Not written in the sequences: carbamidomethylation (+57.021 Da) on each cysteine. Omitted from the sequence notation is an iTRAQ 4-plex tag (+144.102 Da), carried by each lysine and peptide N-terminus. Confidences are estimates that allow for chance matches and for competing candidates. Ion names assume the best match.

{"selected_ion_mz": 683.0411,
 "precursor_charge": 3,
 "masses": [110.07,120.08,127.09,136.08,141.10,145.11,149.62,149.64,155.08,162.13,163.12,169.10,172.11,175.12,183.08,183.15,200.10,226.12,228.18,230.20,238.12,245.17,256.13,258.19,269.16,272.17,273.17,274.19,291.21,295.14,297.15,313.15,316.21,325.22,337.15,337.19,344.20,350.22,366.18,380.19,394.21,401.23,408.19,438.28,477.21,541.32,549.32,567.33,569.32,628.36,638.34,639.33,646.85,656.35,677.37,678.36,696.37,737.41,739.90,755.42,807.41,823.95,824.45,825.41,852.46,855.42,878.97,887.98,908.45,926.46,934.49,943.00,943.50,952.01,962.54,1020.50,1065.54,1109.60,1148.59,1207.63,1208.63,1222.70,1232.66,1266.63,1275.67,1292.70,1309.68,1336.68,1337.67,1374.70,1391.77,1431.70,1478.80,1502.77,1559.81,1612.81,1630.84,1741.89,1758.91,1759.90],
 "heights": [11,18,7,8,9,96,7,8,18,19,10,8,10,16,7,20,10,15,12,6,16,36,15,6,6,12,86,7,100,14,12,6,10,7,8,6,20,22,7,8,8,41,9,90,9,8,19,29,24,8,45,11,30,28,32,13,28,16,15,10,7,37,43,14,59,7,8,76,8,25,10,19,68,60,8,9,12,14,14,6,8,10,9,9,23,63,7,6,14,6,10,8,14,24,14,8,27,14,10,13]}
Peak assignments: 291.21: y1, 438.28: y2, 567.33: y3, 696.37: y4, 825.41: y5, 926.46: y6, 1292.70: y9, 646.85: y9++, 1391.77: y10, 1478.80: y11, 739.90: y11++, 823.95: y13++, 887.98: y15++, 273.17: b1, 344.20: b2, 401.23: b3, 569.32: b5, 656.35: b6, 755.42: b7, 1222.70: b11, 274.19: y1-NH3, 549.32: y3-H2O, 678.36: y4-H2O, 807.41: y5-H2O, 908.45: y6-H2O, 1065.54: y7-NH3, 1275.67: y9-NH3, 638.34: b6-H2O, 737.41: b7-H2O, 245.17: a1, 316.21: a2, 541.32: a5, 628.36: a6, 677.37: prec-NH3+++, 127.09: internal-GP-CO, 141.10: internal-PA-CO, 155.08: internal-GP, 169.10: internal-PA, 226.12: internal-AGP, 238.12: internal-PAS-H2O, 256.13: internal-PAS, 297.15: internal-AGPA, 313.15: internal-GPAS, 120.08: immonium F, 145.11: intact tag, 824.45: y13++ iso1
Peptide matches:
- QAGPASVPLRTEEEFK, high
Modified residues: only the fixed ones; Formula: C85[13C]6H147N23[15N]2O28; Matched intensity: 63%; Backbone bonds with an ion: 12 of 15; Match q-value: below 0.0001; Protein: Protein disulfide-isomerase A3 (Pdia3, P27773); Organism: Mus musculus; Measured neutral mass: 2046.101 Da; Residues the ladder does not order: P4-A5, P8-R10

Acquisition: The sample was taken from Mus musculus. Recorded for this sample: material: sperm; itraq mix: Cmtm4 knockout and wild type. Digestion: trypsin. The instrument was Q Exactive.